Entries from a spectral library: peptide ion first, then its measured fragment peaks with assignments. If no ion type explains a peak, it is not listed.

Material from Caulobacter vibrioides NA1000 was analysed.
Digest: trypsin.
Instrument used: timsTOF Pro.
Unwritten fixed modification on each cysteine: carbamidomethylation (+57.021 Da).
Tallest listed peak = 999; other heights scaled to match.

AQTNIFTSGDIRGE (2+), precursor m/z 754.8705
284.120 87 b3-NH3
329.183 156 int(TNI)
415.193 182 b4
474.261 163 y4
500.285 156 a5
510.259 114 b5-H2O
511.257 167 b5-NH3
528.278 801 b5
646.313 415 y6
658.323 158 b6-NH3
715.326 85 y7-H2O
733.344 999 y7
834.394 825 y8
981.467 635 y9
1094.543 107 y10
1208.595 204 y11
1309.636 311 y12
1310.639 477 y12 isotope
1508.733 865 prec
Posterior probability: 0.99

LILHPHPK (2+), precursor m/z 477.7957
227.140 29 y2-NH3
227.172 115 b2
235.118 137 int(HP)
244.163 180 y2
251.149 129 int(LH)
356.206 39 y6-NH3++
381.221 227 y3
460.263 31 y4-H2O
461.287 48 int(ILHP)
485.261 199 int(LHPH)
574.366 21 b5
615.334 502 y5
711.430 361 b6
728.418 999 y6
841.503 294 y7
954.584 618 prec
Posterior probability: 0.95